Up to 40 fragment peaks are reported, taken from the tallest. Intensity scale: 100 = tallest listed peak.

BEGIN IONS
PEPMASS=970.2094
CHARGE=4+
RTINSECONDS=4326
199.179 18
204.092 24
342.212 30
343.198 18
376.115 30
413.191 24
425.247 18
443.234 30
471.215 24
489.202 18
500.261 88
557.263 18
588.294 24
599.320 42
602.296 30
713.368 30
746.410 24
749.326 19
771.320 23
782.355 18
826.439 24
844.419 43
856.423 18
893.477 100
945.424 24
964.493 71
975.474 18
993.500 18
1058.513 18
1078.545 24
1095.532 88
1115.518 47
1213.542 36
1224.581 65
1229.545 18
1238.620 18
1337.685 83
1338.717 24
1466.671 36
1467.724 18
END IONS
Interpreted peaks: 471.215 = b4, 713.368 = b6, 782.355 = y6, 826.439 = b7, 945.424 = y7, 993.500 = b9-17, 1058.513 = y8, 1115.518 = y9, 1213.542 = y23^2, 1238.620 = b11, 1337.685 = b12
Best match: QVQDLELPSVEVDPC(+57.02)GDAQAAAEGAVLGLYEYDDLK - 90%
PTMs: carbamidomethylation on C15; Chemical formula: C168H261N41O62S; Calculated mass: 3876.8251 Da; Order not shown by the fragments: Q1-D4, L5-E6, P8-E11, P14-L27, E31-K36

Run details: The protease here was trypsin.